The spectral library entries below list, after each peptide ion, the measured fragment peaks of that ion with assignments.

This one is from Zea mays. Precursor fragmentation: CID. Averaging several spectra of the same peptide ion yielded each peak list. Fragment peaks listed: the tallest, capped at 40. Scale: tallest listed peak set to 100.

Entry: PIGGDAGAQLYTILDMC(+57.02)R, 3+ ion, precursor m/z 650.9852
694.292(100) [y5]
908.421(75) [y7]
767.357(71) [b9]
581.208(54) [y4]
807.373(53) [y6]
880.441(46) [b10]
1071.483(32) [y8]
639.301(32) [b8]
568.264(26) [b7]
466.182(20) [y3]
572.776(12)
656.329(12)
1043.503(10) [b11]
440.207(10) [b5]
1126.535(10) [b12-H2O]
511.243(10) [b6]
563.770(9)
611.308(9) [a8]
583.207(9)
1053.476(8) [y8-H2O]
862.423(8) [b10-H2O]
1144.554(8) [b12]
384.180(7)
852.444(7) [a10]
749.346(7) [b9-H2O]
739.362(6) [a9]
440.724(6)
1184.559(6) [y9]
621.290(5) [b8-H2O]
Confidence in the match: 99%